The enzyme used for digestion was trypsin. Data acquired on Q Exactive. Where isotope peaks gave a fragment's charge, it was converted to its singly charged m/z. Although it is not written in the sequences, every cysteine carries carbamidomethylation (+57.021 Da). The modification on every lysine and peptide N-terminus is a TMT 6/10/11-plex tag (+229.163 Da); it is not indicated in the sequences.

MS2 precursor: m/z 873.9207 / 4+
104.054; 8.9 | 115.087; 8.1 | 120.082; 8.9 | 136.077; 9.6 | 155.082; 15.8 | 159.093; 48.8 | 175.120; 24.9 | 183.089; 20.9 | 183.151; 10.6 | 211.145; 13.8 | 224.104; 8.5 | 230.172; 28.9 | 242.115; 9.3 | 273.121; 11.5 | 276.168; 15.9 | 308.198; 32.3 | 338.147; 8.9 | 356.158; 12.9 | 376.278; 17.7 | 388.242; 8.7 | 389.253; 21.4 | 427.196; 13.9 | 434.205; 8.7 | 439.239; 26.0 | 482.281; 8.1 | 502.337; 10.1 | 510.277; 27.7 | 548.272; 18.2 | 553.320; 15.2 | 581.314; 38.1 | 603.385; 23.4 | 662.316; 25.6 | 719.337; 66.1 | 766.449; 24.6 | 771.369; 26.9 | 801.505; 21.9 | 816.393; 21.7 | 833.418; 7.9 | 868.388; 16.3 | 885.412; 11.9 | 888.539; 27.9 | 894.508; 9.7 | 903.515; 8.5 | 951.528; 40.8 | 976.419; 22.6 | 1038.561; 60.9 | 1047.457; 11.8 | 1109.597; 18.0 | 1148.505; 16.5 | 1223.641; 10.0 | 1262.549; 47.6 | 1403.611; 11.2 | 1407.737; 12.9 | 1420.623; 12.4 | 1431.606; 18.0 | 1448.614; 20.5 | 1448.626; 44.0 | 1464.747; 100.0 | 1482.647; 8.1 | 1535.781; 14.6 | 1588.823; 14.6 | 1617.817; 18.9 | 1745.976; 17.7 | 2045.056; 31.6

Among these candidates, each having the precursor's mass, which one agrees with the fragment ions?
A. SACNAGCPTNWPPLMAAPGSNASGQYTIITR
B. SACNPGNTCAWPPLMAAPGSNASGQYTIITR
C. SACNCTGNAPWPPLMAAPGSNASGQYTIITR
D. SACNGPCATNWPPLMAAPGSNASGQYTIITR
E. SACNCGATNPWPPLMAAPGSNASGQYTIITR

Choice D, SACNGPCATNWPPLMAAPGSNASGQYTIITR.

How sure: very high, 99%
What each peak is: [(175.120, "y1 +R"), (276.168, "y2 +T"), (389.253, "y3 +I"), (502.337, "y4 +I"), (603.385, "y5 +T"), (766.449, "y6 +Y"), (894.508, "y7 +Q"), (951.528, "y8 +G"), (1038.561, "y9 +S"), (1109.597, "y10 +A"), (1223.641, "y11 +N"), (1464.747, "y14 +PGS"), (1535.781, "y15 +A"), (2045.056, "y20"), (388.242, "b2 +SA"), (548.272, "b3 +C"), (662.316, "b4 +N"), (719.337, "b5 +G"), (816.393, "b6 +P"), (976.419, "b7 +C"), (1047.457, "b8 +A"), (1148.505, "b9 +T"), (1262.549, "b10 +N"), (1448.626, "b11 +W"), (439.239, "y7-NH3²⁺"), (1588.823, "y16-H2O"), (1431.606, "b11-NH3"), (155.082, "internal GP"), (183.151, "internal PL-CO"), (211.145, "internal PL"), (224.104, "internal PGS-H2O"), (242.115, "internal PGS"), (273.121, "internal SNA"), (308.198, "internal PPL"), (356.158, "internal PGSN"), (427.196, "internal PGSNA"), (510.277, "internal PPLMA"), (581.314, "internal PPLMAA"), (104.054, "imm. M"), (136.077, "imm. Y"), (159.093, "imm. W"), (230.172, "tag ion")]